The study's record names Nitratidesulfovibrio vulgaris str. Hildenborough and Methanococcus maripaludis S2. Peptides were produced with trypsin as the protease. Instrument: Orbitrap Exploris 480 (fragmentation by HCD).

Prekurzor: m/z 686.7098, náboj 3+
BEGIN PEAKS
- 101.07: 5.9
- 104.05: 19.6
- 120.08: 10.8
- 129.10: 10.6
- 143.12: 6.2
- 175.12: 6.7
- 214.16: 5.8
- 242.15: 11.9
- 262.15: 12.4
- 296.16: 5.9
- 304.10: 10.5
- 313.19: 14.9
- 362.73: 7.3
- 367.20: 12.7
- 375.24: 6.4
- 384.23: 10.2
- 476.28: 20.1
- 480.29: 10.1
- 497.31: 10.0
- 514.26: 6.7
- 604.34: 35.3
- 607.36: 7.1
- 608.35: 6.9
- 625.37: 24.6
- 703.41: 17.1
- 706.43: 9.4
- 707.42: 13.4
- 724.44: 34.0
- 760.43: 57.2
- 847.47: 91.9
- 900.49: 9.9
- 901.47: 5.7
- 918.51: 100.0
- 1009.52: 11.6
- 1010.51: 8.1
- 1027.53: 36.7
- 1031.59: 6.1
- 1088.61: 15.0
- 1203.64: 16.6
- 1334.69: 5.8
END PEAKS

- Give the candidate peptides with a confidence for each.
  1. QLAALQVMDGIASGVQTLSR (prob. 0.99)

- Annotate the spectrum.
  a(1) 101.07, Imm-M 104.05, y(1) 175.12, a(2) 214.16, b(2) 242.15, y(2) 262.15, b(3)-NH3 296.16, int MDG 304.10, b(3) 313.19, b(4)-NH3 367.20, y(3) 375.24, b(4) 384.23, y(4) 476.28, b(5)-NH3 480.29, b(5) 497.31, y(5) 604.34, b(6)-H2O 607.36, b(6) 625.37, y(6) 703.41, b(7)-H2O 706.43, b(7)-NH3 707.42, b(7) 724.44, y(7) 760.43, y(8) 847.47, y(9)-H2O 900.49, y(9)-NH3 901.47, y(9) 918.51, b(10)-H2O 1009.52, b(10)-NH3 1010.51, b(10) 1027.53, y(10) 1031.59, y(11) 1088.61, y(12) 1203.64

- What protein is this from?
  histidine kinase (DVU_0258, Q72FF6, Nitratidesulfovibrio vulgaris), residues 151 to 170.

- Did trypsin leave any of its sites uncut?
  The peptide contains none.